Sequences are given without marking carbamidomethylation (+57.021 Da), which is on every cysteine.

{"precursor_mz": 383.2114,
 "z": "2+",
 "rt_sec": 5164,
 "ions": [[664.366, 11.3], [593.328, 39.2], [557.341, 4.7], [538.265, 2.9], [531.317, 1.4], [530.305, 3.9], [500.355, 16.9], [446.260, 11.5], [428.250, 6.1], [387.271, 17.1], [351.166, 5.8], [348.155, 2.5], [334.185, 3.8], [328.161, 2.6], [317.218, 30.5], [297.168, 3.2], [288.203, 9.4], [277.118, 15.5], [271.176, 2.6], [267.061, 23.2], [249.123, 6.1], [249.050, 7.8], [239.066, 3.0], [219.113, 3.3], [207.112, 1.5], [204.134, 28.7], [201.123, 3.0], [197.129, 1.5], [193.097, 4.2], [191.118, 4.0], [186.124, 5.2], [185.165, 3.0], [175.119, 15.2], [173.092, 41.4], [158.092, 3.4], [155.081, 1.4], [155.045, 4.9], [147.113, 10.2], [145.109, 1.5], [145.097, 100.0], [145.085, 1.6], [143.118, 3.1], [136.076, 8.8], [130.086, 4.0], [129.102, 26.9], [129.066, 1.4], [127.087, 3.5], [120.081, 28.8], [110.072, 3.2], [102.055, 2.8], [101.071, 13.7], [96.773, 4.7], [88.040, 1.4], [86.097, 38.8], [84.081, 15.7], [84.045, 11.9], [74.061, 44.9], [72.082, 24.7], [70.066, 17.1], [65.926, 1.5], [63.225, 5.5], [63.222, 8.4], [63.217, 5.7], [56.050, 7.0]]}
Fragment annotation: 147.113 y1; 204.134 y2; 317.218 y3; 446.260 y4; 593.328 y5; 297.168 y5++; 664.366 y6; 173.092 b2; 129.102 y1-H2O; 130.086 y1-NH3; 186.124 y2-H2O; 428.250 y4-H2O; 155.081 b2-H2O; 74.061 a1; 145.097 a2; 191.118 int AF-CO; 219.113 int AF; 249.123 int FE-CO; 277.118 int FE; 348.155 int AFE; 84.045 immonium E-H2O; 84.081 immonium K-NH3; 86.097 immonium L/I; 102.055 immonium E; 120.081 immonium F
Sequence: TAFELGK [99%]
Mods: none | Chemical formula: C35H56N8O11 | Precursor mass error: +1.8 ppm | Explained intensity: 66% | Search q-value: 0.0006 | Observed mass: 764.408 Da | Order not shown by the fragments: none

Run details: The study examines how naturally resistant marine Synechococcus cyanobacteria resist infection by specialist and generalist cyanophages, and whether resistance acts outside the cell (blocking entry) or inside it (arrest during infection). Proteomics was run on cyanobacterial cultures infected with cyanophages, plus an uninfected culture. Sample details: organism: Synechococcus; treatment: cyanophage infection. For digestion, trypsin was used. Instrument: Q Exactive, HCD.